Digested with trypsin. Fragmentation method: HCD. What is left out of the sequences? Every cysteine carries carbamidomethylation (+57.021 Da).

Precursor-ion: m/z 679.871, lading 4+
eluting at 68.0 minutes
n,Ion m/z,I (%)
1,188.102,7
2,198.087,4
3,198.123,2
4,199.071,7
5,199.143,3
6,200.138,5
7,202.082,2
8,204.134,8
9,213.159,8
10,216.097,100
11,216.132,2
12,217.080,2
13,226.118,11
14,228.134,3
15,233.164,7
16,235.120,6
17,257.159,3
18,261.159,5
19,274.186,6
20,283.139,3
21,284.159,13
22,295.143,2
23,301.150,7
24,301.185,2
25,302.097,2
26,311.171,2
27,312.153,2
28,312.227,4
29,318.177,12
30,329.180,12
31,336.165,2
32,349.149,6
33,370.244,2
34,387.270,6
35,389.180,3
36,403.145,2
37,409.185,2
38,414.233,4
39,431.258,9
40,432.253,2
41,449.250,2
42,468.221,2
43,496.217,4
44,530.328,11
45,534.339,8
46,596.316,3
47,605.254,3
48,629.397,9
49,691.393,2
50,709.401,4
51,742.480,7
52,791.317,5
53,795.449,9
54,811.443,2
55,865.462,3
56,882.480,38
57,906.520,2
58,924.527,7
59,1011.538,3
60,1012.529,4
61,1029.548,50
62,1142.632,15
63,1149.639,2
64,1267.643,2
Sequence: SKPHTLFLPQYTDADFILVVLNGK, probability 90%
PTMs: none
Molecular formula: C128H198N30O35
Calculated monoisotopic mass: 2715.4636 Da
Backbone bonds with an ion: 10 of 23
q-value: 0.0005
Observed mass: 2715.455 Da
Ion assignments: 198.123: b2-H2O | 204.134: y2 | 216.132: b2 | 301.150: y3-NH3 | 318.177: y3 | 414.233: y4-NH3 | 431.258: y4 | 530.328: y5 | 629.397: y6 | 742.480: y7 | 811.443: b7 | 906.520: b8-H2O | 924.527: b8 | 1149.639: b10
Probable second peptide in the scan: TNIFSNFFLVR, charge 2, m/z 679.37; its peaks: 216.097: b2 | 274.186: y2 | 329.180: b3 | 387.270: y3 | 534.339: y4 | 795.449: y6 | 882.480: y7 | 1029.548: y8 | 1142.632: y9